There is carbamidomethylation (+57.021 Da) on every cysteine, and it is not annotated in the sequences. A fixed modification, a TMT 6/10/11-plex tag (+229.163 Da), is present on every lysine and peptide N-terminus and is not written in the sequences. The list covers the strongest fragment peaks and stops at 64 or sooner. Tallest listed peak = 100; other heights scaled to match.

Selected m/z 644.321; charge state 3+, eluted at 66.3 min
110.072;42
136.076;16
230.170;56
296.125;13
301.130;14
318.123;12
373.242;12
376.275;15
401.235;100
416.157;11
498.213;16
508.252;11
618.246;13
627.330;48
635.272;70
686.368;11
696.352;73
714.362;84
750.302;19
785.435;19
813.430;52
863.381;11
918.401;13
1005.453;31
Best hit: GNPESVIAAIDHYCR, high, 99%
Modified residues: only the fixed ones
Calculated monoisotopic mass: 1929.9570 Da
Matched intensity: 93%
Cleavages seen: 9 of 14
Source protein: Catechol O-methyltransferase A (comta, F4ZGF2)
Location: 62-76
Species: Danio rerio
Precursor neutral mass: 1929.941 Da
Fragment assignments: Imm-H (110.072); Imm-Y (136.076); tag ion (230.170); HY internal (301.130); y2-NH3 (318.123); a2 (373.242); b2 (401.235); DHY internal (416.157); y3 (498.213); y4-NH3 (618.246); b4 (627.330); y4 (635.272); a5 (686.368); b5-H2O (696.352); b5 (714.362); y5 (750.302); a6 (785.435); b6 (813.430); y6 (863.381); y8 (1005.453)

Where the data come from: The sample was taken from Danio rerio. Proteolysis was carried out with trypsin. The experiment used Q Exactive as its mass spectrometer.